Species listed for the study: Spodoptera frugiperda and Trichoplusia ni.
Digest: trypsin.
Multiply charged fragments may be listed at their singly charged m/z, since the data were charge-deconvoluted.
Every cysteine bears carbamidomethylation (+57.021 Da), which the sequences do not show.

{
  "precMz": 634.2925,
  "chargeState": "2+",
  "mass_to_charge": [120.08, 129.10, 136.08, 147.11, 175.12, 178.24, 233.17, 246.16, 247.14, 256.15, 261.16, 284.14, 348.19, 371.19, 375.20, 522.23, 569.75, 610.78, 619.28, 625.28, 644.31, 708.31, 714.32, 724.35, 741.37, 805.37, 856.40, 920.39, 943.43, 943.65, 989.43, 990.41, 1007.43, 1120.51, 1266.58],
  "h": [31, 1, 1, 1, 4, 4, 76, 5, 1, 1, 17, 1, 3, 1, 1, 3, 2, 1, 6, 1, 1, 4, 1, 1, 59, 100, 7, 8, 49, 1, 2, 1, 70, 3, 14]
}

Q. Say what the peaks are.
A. 175.12 y_1, 246.16 y_2, 375.20 y_3, 522.23 y_4, 708.31 y_5, 805.37 y_6, 920.39 y_7, 1007.43 y_8, 1120.51 y_9, 261.16 b_2, 348.19 b_3, 741.37 y_6-CH4SO, 856.40 y_7-CH4SO, 943.43 y_8-CH4SO, 989.43 y_8-H2O, 990.41 y_8-NH3, 233.17 a_2, 625.28 precursor-H2O^2, 256.15 int(PW-CO), 284.14 int(PW), 120.08 imm(F)

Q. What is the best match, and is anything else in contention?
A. FISDPWM(+15.99)EAR
Confidence: 99%

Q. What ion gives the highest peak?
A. The ion observed at m/z 805.37 is y_6. It represents the last 6 residues (PWMEAR), charge 1+.

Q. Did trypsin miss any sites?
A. No missed sites.

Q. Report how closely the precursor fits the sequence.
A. Taking 634.2924 as the calculated m/z, the error equals +0.1 ppm.